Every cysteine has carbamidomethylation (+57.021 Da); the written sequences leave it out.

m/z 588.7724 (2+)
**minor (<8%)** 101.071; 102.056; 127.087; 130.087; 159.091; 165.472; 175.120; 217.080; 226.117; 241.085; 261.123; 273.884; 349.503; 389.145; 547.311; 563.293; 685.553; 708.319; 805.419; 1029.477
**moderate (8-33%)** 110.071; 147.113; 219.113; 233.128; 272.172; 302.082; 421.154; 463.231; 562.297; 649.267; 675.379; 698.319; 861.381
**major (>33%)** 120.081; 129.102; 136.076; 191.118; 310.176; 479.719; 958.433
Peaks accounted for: 120.081: F immonium | 129.102: y1-H2O | 130.087: y1-NH3 | 136.076: Y immonium | 147.113: y1 | 191.118: a2 | 219.113: b2 | 233.128: int PY-CO | 261.123: int PY | 310.176: y2 | 421.154: int PYC | 479.719: y7 2+ | 649.267: int PYCLD | 698.319: y5 | 861.381: y6 | 958.433: y7 | 1029.477: y8
Candidate: FAPYCLDYK
Reliability: 99%
Molecular formula: C56H77N11O15S
Matched intensity: 75%
Observed mass: 1175.530 Da

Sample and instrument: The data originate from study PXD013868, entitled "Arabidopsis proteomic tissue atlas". The analysed material came from Arabidopsis thaliana. Recorded for this sample: strain: Columbia-0; genotype: wild type. Digestion: trypsin. MS/MS on Q Exactive HF, fragmentation by HCD.